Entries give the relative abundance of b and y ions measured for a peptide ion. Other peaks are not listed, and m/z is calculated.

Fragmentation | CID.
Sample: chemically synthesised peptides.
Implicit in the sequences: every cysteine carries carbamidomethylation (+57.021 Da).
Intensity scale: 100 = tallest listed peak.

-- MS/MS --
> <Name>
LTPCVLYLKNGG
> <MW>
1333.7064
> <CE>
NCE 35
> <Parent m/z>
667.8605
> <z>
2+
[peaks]
(560.795,100) <y10 2+> | (1120.582,6) <y10> | (651.346,6) <y6> | (375.199,5) <y4> | (764.430,4) <y7>
(488.283,4) <y5> | (960.522,4) <b8> | (630.344,3) <b11 2+> | (847.438,2) <b7> | (1088.617,2) <b9>
(684.375,2) <b6> | (601.834,2) <b10 2+> | (571.291,2) <b5> | (863.499,1) <y8> | (611.318,1) <y11 2+>
(215.139,1) <b2> | (247.104,1) <y3> | (1023.529,1) <y9> | (472.222,1) <b4> | (512.268,1) <y9 2+>
(1202.660,1) <b10> | (1221.630,1) <y11> | (326.177,1) <y6 2+> | (432.253,1) <y8 2+> | (312.192,1) <b3>
(1259.682,1) <b11>

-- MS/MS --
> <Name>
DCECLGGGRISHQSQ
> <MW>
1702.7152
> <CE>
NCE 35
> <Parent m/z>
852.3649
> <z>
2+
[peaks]
(735.814,100) <b13 2+> | (779.330,73) <b14 2+> | (794.851,52) <y14 2+> | (671.785,17) <b12 2+> | (678.222,15) <b5>
(650.315,13) <y12 2+> | (586.258,11) <y5> | (499.226,9) <y4> | (714.836,8) <y13 2+> | (699.342,7) <y6>
(565.138,6) <b4> | (735.244,6) <b6> | (362.167,4) <y3> | (405.107,4) <b3> | (792.265,3) <b7>
(276.065,2) <b2> | (570.299,2) <y11 2+> | (603.255,1) <b11 2+> | (513.757,1) <y10 2+> | (456.736,1) <y8 2+>
(503.197,1) <b9 2+> | (485.247,1) <y9 2+> | (428.225,1) <y7 2+> | (855.443,1) <y7>

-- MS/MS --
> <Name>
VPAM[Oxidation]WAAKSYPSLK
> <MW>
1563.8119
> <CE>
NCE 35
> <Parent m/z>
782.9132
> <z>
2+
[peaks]
(733.379,100) <y13 2+> | (444.282,34) <y4> | (694.377,33) <y6> | (893.509,29) <y8> | (964.546,29) <y9>
(1150.625,27) <y10> | (1121.545,27) <b10> | (684.853,21) <y12 2+> | (822.472,21) <y7> | (649.334,20) <y11 2+>
(607.345,14) <y5> | (871.449,12) <b8> | (672.317,11) <b6> | (743.354,11) <b7> | (709.860,11) <b13 2+>
(653.318,9) <b12 2+> | (601.280,8) <b5> | (1368.698,7) <y12> | (1305.630,7) <b12> | (415.201,7) <b4>
(1418.714,6) <b13> | (1297.661,6) <y11> | (347.229,4) <y3> | (260.197,3) <y2> | (958.482,3) <b9>
(575.816,3) <y10 2+> | (447.258,2) <y8 2+> | (436.228,1) <b8 2+> | (268.166,1) <b3> | (479.744,1) <b9 2+>

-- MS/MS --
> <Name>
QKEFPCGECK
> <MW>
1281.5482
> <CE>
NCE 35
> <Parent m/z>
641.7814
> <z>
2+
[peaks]
(750.291,100) <y6> | (897.359,36) <y7> | (1026.402,32) <y8> | (307.143,23) <y2> | (577.752,22) <y9 2+>
(533.272,12) <b4> | (630.325,11) <b5> | (386.203,9) <b3> | (568.729,9) <b9 2+> | (976.419,8) <b8>
(493.208,8) <y4> | (1136.450,6) <b9> | (1154.497,5) <y9> | (257.161,3) <b2> | (653.238,3) <y5>
(375.649,3) <y6 2+> | (790.355,2) <b6> | (436.186,2) <y3> | (449.183,1) <y7 2+> | (847.377,1) <b7>
(395.681,1) <b6 2+>

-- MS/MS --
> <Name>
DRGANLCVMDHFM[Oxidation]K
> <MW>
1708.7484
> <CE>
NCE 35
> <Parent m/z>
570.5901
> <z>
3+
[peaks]
(824.343,100) <y6> | (782.329,74) <b13 2+> | (627.321,63) <b6> | (693.302,52) <y5> | (923.411,52) <y7>
(787.352,51) <b7> | (514.237,44) <b5> | (708.811,42) <b12 2+> | (886.420,40) <b8> | (314.164,39) <b6 2+>
(542.225,37) <y8 2+> | (412.675,32) <y6 2+> | (635.277,32) <b11 2+> | (462.209,25) <y7 2+> | (441.217,23) <y3>
(289.641,22) <y4 2+> | (578.276,20) <y4> | (1132.487,19) <b10> | (719.817,14) <y12 2+> | (394.179,14) <b7 2+>
(598.767,11) <y9 2+> | (443.714,11) <b8 2+> | (400.194,11) <b4> | (294.148,11) <y2> | (257.622,9) <b5 2+>
(1083.442,9) <y8> | (1017.460,7) <b9> | (272.135,7) <b2> | (347.155,6) <y5 2+> | (655.788,4) <y10 2+>
(797.868,2) <y13 2+> | (691.307,2) <y11 2+> | (329.157,2) <b3> | (509.234,2) <b9 2+> | (1269.546,1) <b11>
(1310.569,1) <y10> | (1196.526,1) <y9> | (1438.628,1) <y12> | (165.082,1) <b3 2+>

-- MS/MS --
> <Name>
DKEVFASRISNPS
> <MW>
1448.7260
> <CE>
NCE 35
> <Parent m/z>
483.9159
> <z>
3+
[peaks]
(624.323,100) <b11 2+> | (472.240,77) <b4> | (672.849,31) <b12 2+> | (673.363,31) <y6> | (567.301,23) <b10 2+>
(203.103,22) <y2> | (317.146,7) <y3> | (467.243,6) <b8 2+> | (523.785,5) <b9 2+> | (244.129,2) <b2>
(416.220,2) <y8 2+> | (404.178,2) <y4> | (373.172,1) <b3> | (619.309,1) <b5> | (603.809,1) <y11 2+>
(517.262,1) <y5> | (539.288,1) <y10 2+> | (690.346,1) <b6> | (389.193,1) <b7 2+> | (760.395,1) <y7>
(345.676,1) <b6 2+> | (187.090,1) <b3 2+> | (310.158,1) <b5 2+> | (337.185,1) <y6 2+> | (777.378,1) <b7>
(831.432,1) <y8> | (489.754,1) <y9 2+> | (933.479,1) <b8> | (1046.563,1) <b9> | (1133.595,1) <b10>
(978.500,1) <y9>

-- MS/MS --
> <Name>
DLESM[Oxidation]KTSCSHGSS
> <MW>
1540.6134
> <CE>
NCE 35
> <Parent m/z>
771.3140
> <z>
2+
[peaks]
(718.793,100) <b13 2+> | (713.800,87) <y13 2+> | (721.257,53) <y7> | (657.258,46) <y12 2+> | (822.305,31) <y8>
(950.400,27) <y9> | (1068.434,21) <b9> | (634.225,16) <y6> | (1184.467,14) <y11> | (675.277,14) <b12 2+>
(592.737,12) <y11 2+> | (1097.435,11) <y10> | (720.323,10) <b6> | (358.161,9) <b3> | (445.193,8) <b4>
(474.194,7) <y5> | (592.228,7) <b5> | (1292.525,5) <b11> | (229.118,5) <b2> | (908.403,5) <b8>
(387.162,4) <y4> | (1313.510,4) <y12> | (1349.546,3) <b12> | (821.371,3) <b7> | (534.720,2) <b9 2+>